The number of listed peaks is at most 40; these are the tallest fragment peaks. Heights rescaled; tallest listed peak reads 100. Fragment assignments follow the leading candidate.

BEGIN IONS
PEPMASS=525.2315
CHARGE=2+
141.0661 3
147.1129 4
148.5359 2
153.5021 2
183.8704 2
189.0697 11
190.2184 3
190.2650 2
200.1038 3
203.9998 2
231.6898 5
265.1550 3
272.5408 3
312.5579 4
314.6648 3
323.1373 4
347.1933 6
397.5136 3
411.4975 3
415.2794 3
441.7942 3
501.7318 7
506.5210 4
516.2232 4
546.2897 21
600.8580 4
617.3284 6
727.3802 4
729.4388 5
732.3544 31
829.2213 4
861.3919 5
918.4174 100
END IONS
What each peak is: 147.1129 = y1 | 189.0697 = b2 | 200.1038 = int(AQ) | 347.1933 = y3 | 516.2232 = precursor-H2O 2+ | 546.2897 = y5 | 617.3284 = y6 | 732.3544 = y7 | 861.3919 = y8 | 918.4174 = y9
Best match: MGEDAAQAEK
Chance of being right: 99%
Modifications: none
Molecular formula: C41H68N12O18S
Monoisotopic mass: 1048.4495 Da
Bond coverage: 7 of 9
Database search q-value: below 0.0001
Organism: Mus musculus
Observed mass: 1048.448 Da
Order not shown by the fragments: A6-Q7, A8-E9

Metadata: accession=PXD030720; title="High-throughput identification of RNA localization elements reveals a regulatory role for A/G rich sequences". Origin (species): Mus musculus. Experimental condition: material: RNA pull-down eluate from differentiated neuronal cell lysate; extract: desthiobiotinylated RNA affinity purification. Digestion enzyme: trypsin. What were the spectra measured on? Q Exactive HF. Multiply charged fragments may be listed at their singly charged m/z, since the data were charge-deconvoluted.